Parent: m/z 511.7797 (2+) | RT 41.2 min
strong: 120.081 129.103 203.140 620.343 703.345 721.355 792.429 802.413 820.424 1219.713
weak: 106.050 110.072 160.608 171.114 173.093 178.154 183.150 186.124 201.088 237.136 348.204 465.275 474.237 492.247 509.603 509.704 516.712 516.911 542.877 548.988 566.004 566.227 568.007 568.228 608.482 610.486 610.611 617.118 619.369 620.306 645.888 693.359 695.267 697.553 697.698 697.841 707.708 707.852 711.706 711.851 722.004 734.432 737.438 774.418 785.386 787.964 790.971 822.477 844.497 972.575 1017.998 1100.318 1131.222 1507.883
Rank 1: AEKYQTVIA
Assignment confidence: near certain, 99%
Other candidates: none found
Modified residues: none | Calculated monoisotopic mass: 1021.5444 Da | Mass error: +0.4 ppm | Backbone bonds with an ion: 5 of 8 | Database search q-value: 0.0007 | Protein match: Squalene synthase (FDFT1, P37268) | Observed mass: 1021.545 Da | Order not shown by the fragments: A1-E2, K3-Y4, I8-A9
Assignments: 203.140 = y2, 822.477 = y7, 201.088 = b2, 492.247 = b4, 620.306 = b5, 721.355 = b6, 820.424 = b7, 474.237 = b4-H2O, 703.345 = b6-H2O, 802.413 = b7-H2O, 173.093 = a2, 693.359 = a6, 792.429 = a7

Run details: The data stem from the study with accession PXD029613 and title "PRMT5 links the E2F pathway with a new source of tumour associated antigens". The sample analysed here came from Homo sapiens. Undigested sample; no protease applied. Spectrometer: Orbitrap Fusion Lumos.